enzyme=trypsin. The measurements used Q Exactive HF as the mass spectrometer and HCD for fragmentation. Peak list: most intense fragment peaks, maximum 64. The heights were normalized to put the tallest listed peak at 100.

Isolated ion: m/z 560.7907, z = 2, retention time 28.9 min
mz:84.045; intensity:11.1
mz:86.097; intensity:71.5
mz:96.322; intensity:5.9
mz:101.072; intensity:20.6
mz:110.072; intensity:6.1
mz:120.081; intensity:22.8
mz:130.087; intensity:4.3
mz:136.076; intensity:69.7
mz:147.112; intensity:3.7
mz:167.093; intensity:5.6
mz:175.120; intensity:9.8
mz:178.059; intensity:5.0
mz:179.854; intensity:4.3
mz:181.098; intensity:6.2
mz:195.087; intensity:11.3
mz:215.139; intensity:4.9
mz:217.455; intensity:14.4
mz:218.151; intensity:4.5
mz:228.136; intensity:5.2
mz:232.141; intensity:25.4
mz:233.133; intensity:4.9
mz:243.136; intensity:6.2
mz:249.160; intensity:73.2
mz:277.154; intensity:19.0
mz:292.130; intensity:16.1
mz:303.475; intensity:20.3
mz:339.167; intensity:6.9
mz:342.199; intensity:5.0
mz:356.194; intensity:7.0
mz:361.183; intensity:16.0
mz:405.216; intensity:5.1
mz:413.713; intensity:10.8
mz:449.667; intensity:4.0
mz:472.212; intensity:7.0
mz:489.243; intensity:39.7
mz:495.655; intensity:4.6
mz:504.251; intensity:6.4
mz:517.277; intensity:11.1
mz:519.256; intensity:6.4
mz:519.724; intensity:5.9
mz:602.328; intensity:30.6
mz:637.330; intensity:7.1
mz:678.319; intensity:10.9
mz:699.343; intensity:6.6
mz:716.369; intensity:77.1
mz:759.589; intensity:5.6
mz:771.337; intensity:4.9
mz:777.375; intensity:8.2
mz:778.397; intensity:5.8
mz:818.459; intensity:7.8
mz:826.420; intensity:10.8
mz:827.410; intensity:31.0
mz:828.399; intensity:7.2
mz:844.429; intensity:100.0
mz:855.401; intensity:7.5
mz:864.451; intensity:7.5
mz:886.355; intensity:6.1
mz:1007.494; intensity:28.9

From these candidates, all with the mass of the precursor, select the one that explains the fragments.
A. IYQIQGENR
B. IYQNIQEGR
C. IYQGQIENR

B, IYQNIQEGR. How many b and y ions match? 7 for A, 12 for B and 7 for C.

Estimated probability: 99%
Assignments: {"844.429": "y7", "716.369": "y6", "249.160": "a2", "86.097": "immonium L/I", "136.076": "immonium Y", "489.243": "y4", "827.410": "y7-NH3", "602.328": "y5", "1007.494": "y8", "232.141": "y2", "101.072": "immonium Q", "277.154": "b2", "292.130": "int(YQ)", "361.183": "y3", "84.045": "immonium E-H2O", "826.420": "y7-H2O", "413.713": "y7-H2O²⁺", "175.120": "y1", "472.212": "y4-NH3", "356.194": "int(QNI)", "699.343": "y6-NH3", "519.256": "b4", "504.251": "y8²⁺", "228.136": "int(NI)", "405.216": "b3"}